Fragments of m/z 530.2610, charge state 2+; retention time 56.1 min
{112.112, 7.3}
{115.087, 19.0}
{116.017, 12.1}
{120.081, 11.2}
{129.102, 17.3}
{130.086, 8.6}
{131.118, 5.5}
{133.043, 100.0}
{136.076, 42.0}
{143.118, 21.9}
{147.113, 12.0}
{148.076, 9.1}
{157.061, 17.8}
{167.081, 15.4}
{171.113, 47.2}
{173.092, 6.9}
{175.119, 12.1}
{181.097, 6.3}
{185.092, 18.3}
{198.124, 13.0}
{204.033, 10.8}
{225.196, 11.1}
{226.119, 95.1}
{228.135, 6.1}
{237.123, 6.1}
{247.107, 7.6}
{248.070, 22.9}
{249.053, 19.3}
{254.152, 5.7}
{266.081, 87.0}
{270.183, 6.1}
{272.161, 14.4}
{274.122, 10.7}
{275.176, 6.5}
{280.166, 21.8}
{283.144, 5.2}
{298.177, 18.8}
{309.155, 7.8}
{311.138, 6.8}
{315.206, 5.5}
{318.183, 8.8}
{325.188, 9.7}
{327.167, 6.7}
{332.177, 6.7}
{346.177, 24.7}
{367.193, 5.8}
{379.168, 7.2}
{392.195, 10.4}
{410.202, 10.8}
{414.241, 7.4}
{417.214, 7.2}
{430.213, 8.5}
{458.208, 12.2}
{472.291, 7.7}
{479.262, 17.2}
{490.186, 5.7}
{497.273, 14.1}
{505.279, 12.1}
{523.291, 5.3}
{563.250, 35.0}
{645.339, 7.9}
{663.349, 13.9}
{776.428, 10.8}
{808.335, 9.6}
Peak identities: imm. C(cam) 133.04; a2 143.12; b2 171.11; y2-H2O 248.07; b3-H2O 254.15; y2 266.08; b3 272.16; PSI-H2O internal 280.17; PSI internal 298.18; TPQ-H2O internal 309.16; TPQ internal 327.17; y3 379.17; PQPS internal 410.20; PSIC(+57.02) internal 458.21; b5-H2O 479.26; b5 497.27; PQPSI internal 523.29; y5 563.25; b7-H2O 663.35; b8-H2O 776.43
Peptide matches:
- VATPQPSIC(+57.02)S: high
Modifications: carbamidomethylation on C9
Chemical formula: C44H74N12O16S
Monoisotopic mass: 1058.5066 Da
Precursor mass error: +0.8 ppm
Matched intensity: 46%
Taxon: Bombyx mori

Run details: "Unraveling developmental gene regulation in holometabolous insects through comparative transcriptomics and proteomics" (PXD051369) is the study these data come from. Species: Bombyx mori. The protease used was trypsin. Acquisition details: instrument Orbitrap Exploris 480, fragmentation HCD.